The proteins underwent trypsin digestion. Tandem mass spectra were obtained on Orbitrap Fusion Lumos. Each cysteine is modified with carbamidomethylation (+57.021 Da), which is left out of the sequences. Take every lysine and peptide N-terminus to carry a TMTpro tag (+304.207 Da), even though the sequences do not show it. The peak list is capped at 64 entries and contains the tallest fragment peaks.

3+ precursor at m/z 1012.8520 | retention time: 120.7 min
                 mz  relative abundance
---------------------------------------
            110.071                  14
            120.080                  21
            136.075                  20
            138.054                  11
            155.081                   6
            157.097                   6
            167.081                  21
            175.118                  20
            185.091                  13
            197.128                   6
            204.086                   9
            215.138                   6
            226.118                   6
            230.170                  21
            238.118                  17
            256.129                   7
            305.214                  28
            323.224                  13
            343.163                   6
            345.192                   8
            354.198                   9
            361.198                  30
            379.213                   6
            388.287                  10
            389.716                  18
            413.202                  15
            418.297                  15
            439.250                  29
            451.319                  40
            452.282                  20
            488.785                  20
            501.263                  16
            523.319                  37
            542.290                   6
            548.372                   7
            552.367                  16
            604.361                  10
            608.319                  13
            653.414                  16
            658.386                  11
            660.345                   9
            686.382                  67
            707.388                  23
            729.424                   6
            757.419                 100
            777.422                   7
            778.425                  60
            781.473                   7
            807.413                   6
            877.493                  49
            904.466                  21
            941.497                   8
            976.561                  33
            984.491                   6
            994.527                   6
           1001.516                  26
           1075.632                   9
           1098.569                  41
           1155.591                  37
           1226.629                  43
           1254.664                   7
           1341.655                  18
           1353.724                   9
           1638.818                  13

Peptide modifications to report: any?
None.

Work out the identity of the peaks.
- 175.12: y1 +R
- 361.20: y2 +W
- 660.35: y5 +GLE
- 807.41: y6 +F
- 904.47: y7 +P
- 1001.52: y8 +P
- 501.26: y8^2+
- 1098.57: y9 +P
- 1155.59: y10 +G
- 1226.63: y11 +A
- 1341.66: y12 +D
- 1638.82: y15 +PSL
- 452.28: b1 +F
- 523.32: b2 +A
- 686.38: b3 +Y
- 757.42: b4 +A
- 941.50: b6 +PS
- 1254.66: b9 +ALE
- 984.49: y8-17
- 994.53: b7-18
- 658.39: a3
- 729.42: a4
- 155.08: int GP
- 157.10: int PS-28
- 167.08: int PS-18
- 185.09: int PS
- 226.12: int AGP
- 238.12: int APS-18
- 256.13: int APS
- 413.20: int PSLD
- 120.08: immonium F
- 136.08: immonium Y
- 305.21: tag ion

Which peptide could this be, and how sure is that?
FAYAPSALEGSPSLDAGPPPFGLEWR, 99%

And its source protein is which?
Tapasin (Tapbp, Q9R233), residues 185 to 210.

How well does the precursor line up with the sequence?
Error -0.4 ppm vs. calculated m/z 1012.8524.

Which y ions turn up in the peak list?
y1, y2, y5, y6, y7, y8, y9, y10, y11, y12 and y15.

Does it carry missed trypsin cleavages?
No, none.